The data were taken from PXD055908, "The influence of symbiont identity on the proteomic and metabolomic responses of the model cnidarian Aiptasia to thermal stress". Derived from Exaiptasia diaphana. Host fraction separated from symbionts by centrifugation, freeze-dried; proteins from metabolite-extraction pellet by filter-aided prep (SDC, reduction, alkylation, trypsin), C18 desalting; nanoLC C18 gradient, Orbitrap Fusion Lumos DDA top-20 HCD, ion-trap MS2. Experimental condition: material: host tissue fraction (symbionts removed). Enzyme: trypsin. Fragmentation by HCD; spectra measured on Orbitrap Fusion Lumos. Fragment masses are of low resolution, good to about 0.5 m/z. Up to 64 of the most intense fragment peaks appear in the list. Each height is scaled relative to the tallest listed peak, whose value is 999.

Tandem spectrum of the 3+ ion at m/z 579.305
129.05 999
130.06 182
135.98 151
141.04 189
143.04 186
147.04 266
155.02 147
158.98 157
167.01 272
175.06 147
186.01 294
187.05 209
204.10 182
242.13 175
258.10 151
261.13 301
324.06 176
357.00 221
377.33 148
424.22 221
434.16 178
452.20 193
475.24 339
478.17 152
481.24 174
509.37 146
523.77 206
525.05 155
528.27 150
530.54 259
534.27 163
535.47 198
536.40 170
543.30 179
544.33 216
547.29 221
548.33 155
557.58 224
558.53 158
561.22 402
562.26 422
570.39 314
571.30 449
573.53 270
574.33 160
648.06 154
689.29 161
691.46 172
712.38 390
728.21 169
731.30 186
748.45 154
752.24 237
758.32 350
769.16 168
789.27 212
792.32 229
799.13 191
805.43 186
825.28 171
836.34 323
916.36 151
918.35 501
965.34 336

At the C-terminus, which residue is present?
The residue is lysine (K).

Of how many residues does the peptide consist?
It has 16 residues.

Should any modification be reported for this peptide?
No.

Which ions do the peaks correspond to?
y1 at 147.04, y2 at 261.13, y6 at 752.24, y10^2 at 562.26, y12^2 at 648.06, b2 at 258.10, b7 at 728.21, y1-H2O at 129.05, b4-H2O at 424.22, b5 or b11^2 at 543.30, precursor-H2O^3 at 573.53

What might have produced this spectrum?
KELATANANATDFKNK
How sure: confident

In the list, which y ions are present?
y1, y2, y6, y10 and y12.

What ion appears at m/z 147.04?
The peak at m/z 147.04 is y1: the last residue (K), charge 1+.

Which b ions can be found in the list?
b2 and b7.

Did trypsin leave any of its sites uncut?
2, located after K1 and K14.